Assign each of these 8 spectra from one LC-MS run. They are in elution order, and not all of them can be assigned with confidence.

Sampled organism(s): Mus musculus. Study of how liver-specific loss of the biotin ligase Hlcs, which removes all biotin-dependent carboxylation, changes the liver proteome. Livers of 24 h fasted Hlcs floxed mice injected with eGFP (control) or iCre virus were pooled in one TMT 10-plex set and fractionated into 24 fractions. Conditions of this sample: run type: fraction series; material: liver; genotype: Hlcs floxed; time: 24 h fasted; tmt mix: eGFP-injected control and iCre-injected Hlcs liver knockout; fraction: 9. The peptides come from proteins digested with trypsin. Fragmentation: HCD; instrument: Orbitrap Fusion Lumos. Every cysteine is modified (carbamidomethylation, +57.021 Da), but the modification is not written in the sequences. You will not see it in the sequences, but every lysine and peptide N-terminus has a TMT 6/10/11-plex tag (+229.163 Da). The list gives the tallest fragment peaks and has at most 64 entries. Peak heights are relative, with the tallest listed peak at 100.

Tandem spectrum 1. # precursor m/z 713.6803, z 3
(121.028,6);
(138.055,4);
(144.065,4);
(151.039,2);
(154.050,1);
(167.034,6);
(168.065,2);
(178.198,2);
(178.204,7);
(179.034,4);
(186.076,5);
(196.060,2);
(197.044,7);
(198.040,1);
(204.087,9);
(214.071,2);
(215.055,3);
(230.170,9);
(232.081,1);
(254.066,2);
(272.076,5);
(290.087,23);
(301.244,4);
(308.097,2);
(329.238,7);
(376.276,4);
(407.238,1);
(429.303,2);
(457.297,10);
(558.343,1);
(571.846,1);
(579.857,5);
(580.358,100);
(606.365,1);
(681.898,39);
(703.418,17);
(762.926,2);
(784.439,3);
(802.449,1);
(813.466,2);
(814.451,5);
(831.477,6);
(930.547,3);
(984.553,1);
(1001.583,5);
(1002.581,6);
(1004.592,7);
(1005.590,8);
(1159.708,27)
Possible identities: unidentified

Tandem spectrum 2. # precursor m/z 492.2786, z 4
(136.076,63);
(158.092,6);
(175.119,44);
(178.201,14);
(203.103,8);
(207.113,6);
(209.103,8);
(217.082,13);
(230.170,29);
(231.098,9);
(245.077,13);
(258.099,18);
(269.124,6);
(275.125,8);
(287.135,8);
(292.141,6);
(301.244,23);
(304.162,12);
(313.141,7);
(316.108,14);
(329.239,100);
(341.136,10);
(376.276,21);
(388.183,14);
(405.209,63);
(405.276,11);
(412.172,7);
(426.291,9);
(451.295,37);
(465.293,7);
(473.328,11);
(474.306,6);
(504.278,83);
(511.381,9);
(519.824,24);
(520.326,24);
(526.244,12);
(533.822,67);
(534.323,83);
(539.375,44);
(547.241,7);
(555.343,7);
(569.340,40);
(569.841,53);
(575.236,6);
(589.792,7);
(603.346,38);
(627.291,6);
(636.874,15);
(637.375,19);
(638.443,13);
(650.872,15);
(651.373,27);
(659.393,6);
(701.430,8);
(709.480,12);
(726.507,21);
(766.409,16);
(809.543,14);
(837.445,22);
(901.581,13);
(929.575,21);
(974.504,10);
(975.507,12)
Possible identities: no reliable match

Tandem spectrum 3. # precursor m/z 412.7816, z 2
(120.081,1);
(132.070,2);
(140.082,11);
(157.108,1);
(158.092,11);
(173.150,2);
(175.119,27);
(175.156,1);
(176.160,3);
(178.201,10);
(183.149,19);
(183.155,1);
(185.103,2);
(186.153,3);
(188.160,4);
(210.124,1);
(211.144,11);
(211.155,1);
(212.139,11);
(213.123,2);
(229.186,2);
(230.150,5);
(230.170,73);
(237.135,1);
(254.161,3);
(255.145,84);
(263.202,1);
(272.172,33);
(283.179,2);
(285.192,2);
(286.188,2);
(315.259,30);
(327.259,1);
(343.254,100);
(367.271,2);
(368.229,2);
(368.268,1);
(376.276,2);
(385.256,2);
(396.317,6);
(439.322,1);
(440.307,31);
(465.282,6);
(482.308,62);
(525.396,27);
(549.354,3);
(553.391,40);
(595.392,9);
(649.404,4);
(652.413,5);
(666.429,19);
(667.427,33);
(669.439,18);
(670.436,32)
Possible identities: no confident match

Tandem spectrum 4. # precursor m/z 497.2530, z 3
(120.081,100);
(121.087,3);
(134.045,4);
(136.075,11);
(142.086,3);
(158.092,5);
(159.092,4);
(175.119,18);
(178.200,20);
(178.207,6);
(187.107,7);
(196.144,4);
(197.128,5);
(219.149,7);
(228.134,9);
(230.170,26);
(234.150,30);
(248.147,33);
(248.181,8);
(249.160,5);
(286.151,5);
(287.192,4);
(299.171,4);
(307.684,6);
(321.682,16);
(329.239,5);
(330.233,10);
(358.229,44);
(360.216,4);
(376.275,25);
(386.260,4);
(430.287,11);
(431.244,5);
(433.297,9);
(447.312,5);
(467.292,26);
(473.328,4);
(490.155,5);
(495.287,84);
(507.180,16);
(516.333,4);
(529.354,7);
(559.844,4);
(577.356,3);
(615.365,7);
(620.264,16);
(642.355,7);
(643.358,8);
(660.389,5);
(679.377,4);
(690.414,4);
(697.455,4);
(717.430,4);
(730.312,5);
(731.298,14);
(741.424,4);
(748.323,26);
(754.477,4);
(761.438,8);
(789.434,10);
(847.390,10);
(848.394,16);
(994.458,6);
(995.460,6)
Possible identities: unknown

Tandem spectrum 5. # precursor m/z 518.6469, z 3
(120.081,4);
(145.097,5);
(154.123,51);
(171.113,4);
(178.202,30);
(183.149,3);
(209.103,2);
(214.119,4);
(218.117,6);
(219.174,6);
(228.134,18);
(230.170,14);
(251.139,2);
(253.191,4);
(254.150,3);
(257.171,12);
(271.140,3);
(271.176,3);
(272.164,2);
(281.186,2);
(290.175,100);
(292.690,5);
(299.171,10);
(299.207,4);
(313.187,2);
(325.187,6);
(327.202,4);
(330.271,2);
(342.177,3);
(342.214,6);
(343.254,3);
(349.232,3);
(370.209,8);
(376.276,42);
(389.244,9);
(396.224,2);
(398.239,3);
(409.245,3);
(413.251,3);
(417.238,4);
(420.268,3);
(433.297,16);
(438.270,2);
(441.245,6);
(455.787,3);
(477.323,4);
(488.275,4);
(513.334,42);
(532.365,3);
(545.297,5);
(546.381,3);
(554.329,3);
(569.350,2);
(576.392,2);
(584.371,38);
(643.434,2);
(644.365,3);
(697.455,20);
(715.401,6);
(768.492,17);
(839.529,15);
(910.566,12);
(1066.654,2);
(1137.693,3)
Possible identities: no peptide assigned

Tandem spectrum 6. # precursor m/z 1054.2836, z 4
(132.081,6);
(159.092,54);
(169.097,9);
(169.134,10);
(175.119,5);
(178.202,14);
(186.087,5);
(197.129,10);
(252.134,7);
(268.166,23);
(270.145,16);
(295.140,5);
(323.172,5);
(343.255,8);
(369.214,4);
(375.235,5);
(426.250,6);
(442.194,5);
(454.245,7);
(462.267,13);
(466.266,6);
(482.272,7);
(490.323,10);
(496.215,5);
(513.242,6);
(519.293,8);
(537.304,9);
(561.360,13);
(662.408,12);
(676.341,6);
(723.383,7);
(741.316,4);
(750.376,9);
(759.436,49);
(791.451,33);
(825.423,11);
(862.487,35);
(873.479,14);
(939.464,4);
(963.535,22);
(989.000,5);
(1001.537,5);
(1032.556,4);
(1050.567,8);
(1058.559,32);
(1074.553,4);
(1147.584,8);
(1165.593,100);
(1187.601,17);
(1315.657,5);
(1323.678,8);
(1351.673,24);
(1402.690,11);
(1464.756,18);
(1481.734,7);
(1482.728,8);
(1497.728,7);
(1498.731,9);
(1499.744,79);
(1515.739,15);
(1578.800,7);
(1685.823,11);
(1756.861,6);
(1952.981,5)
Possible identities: unknown

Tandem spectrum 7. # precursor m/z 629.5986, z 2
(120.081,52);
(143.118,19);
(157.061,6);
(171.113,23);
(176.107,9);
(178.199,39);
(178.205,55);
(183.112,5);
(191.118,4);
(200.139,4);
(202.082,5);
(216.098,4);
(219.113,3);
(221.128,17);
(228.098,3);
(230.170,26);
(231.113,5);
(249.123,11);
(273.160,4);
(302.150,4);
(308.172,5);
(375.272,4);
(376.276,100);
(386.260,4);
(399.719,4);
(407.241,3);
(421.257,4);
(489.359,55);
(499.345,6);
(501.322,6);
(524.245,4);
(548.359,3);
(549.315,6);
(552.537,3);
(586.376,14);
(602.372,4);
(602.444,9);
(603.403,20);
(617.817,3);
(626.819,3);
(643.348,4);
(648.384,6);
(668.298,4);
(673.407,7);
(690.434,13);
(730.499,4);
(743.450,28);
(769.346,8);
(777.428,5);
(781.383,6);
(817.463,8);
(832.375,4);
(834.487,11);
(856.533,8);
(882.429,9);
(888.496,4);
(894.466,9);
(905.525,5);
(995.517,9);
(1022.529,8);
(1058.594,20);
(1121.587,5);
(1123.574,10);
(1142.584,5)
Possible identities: unidentified

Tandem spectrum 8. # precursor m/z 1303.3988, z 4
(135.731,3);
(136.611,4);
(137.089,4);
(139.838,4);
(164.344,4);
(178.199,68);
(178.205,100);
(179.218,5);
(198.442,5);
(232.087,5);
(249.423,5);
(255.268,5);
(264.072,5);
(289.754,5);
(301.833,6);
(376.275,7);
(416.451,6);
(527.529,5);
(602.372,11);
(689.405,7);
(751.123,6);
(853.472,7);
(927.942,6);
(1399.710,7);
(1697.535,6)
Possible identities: no peptide assigned